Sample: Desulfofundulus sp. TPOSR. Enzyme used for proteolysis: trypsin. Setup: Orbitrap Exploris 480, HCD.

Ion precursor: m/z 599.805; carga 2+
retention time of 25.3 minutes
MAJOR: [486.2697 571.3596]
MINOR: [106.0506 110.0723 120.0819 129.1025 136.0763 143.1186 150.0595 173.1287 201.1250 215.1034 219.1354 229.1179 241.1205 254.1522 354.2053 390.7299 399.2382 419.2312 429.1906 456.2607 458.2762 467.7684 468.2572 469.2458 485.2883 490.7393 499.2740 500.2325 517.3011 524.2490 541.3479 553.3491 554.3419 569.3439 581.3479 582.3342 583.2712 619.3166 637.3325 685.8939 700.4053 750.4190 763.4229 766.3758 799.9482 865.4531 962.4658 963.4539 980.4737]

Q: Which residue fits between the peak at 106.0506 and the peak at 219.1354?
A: The observed gap, 113.0848, agrees with the residue mass of leucine or isoleucine (L/I), 113.0841.

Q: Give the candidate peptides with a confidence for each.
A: VGEHTLEVDLS
Chance of being right: 99%

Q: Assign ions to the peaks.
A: 106.0506 [y(1)]; 110.0723 [immonium H]; 129.1025 [a(2)]; 201.1250 [y(2)-H2O]; 219.1354 [y(2)]; 490.7393 [b(9)++]; 524.2490 [b(5)]; 619.3166 [b(6)-H2O]; 637.3325 [b(6)]; 766.3758 [b(7)]; 865.4531 [b(8)]; 962.4658 [b(9)-H2O]; 980.4737 [b(9)]

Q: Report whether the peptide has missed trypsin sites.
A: No, none.

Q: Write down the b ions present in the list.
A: b5, b6, b7, b8 and b9.

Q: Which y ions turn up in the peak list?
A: y1 and y2.

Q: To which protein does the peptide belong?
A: Anti-sigma factor antagonist (GFC01_14685, A0A6N7IVA7, Desulfofundulus thermobenzoicus), residues 36 to 46 (not unique: other genes encoding it, 1).